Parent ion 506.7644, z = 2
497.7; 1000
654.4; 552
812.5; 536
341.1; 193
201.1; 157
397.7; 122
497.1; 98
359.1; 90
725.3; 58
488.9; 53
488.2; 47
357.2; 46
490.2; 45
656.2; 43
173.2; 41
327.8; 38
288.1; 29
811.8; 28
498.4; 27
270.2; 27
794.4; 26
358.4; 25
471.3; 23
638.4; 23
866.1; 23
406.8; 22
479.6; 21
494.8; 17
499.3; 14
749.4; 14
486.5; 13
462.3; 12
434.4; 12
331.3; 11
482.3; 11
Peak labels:
357.2  y3
654.4  y6
327.8  y6++
812.5  y8
406.8  y8++
471.3  y9++
201.1  b2
288.1  b3
359.1  b4
656.2  b7
794.4  y8-H2O
397.7  y8-H2O++
341.1  b4-H2O
638.4  b7-H2O
173.2  a2
497.7  precursor-H2O++
Sequences that fit: {"AESAPAEPLK": 0.99}
Modified residues: none
Calculated mass: 1011.5237 Da
Precursor error: -9.3 ppm
Bonds covered: 5 of 9
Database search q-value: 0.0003
Measured neutral mass: 1011.514 Da

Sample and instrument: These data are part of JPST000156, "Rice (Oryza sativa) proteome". The sample originates from Oryza sativa. The digesting enzyme was trypsin. Acquisition instrument: LTQ Orbitrap. Fragment m/z values are accurate only to about 0.5.